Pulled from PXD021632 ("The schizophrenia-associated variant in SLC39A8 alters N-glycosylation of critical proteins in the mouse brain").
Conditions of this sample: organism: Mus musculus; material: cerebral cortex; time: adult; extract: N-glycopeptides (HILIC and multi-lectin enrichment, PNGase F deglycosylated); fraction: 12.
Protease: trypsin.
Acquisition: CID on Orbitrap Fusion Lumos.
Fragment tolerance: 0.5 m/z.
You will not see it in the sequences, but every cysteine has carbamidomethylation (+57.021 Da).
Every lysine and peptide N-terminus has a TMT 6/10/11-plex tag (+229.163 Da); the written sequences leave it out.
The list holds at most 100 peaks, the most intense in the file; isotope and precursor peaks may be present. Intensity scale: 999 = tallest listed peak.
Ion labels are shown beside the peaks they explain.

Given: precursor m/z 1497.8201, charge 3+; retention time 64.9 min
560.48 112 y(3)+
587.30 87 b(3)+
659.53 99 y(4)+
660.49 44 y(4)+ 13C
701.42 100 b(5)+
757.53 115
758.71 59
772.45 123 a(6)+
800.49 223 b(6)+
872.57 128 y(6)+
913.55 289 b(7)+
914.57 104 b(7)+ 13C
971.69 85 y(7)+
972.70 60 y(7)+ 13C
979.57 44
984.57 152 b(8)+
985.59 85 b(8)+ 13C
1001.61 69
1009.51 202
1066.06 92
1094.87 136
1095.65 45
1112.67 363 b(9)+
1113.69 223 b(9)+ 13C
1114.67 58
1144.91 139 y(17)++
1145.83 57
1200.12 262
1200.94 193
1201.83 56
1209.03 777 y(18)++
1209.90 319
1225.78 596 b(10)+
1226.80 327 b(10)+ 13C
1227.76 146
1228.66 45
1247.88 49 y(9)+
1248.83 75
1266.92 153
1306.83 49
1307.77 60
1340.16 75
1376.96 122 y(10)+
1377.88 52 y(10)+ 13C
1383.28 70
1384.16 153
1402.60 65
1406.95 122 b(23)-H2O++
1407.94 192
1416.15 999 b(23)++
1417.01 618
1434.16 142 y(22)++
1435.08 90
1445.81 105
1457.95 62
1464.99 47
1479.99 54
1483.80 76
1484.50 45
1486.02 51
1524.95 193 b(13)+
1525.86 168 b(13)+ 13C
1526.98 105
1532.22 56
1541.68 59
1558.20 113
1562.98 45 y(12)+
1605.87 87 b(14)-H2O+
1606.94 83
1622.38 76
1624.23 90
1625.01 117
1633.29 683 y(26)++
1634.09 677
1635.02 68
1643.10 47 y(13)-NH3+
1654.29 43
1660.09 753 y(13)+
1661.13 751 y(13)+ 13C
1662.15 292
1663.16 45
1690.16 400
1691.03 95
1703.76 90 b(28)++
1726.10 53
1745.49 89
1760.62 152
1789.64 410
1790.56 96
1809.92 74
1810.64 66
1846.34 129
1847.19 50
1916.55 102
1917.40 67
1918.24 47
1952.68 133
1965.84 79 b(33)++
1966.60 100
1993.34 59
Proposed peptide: NNEGGVIAQLPSDVTSFN(+0.98)QTGLKPGEEYIVNVVALK at M+2, 0.75; NNEGGVIAQLPSDVTSFNQ(+0.98)TGLKPGEEYIVNVVALK at M+2, 0.15
Precursor neutral mass: 4490.438 Da (M+2 peak)